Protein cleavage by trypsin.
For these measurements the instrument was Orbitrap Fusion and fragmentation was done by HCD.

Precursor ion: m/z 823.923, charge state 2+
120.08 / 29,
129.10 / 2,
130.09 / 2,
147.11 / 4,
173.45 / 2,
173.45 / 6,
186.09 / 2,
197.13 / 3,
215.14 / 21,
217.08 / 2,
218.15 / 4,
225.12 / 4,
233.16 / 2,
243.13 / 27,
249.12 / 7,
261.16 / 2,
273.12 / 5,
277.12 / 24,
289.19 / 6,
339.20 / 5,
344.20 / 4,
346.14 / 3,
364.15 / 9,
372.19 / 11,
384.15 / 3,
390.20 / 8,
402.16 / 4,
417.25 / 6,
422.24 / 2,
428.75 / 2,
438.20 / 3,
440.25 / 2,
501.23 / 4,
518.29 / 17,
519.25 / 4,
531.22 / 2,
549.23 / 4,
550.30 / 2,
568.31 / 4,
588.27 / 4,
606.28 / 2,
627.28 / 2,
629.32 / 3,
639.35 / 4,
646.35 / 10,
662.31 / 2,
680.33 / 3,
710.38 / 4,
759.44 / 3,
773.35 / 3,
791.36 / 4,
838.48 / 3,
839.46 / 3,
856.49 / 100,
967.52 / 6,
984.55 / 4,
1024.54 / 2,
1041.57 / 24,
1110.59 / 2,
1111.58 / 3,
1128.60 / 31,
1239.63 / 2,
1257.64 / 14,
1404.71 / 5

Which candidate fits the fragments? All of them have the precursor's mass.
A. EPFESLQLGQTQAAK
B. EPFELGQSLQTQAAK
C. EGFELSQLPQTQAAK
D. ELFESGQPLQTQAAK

ELFESGQPLQTQAAK, listed as D. Matched b and y ions stand at 6 for A, 7 for B, 10 for C and 20 for D.

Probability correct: 99%
Interpreted peaks:
y(1): 147.11
y(2): 218.15
y(3): 289.19
y(4): 417.25
y(5): 518.29
y(6): 646.35
y(7): 759.44
y(8): 856.49
y(8)++: 428.75
y(9): 984.55
y(10): 1041.57
y(11): 1128.60
y(12): 1257.64
y(12)++: 629.32
y(13): 1404.71
b(2): 243.13
b(3): 390.20
b(4): 519.25
b(5): 606.28
b(7): 791.36
y(1)-H2O: 129.10
y(1)-NH3: 130.09
y(8)-H2O: 838.48
y(8)-NH3: 839.46
y(9)-NH3: 967.52
y(10)-NH3: 1024.54
y(11)-H2O: 1110.59
y(11)-NH3: 1111.58
y(12)-H2O: 1239.63
b(2)-H2O: 225.12
b(3)-H2O: 372.19
b(4)-H2O: 501.23
b(5)-H2O: 588.27
b(7)-H2O: 773.35
a(2): 215.14
internal GQ: 186.09
internal ES: 217.08
internal LF-CO: 233.16
internal FE-CO: 249.12
internal LF: 261.16
internal SGQ: 273.12
internal FE: 277.12
internal QPL: 339.20
internal FES-H2O: 346.14
internal FES: 364.15
internal ESGQ: 402.16
internal PLQT: 440.25
internal PLQTQ: 568.31
internal PLQTQA: 639.35
imm F: 120.08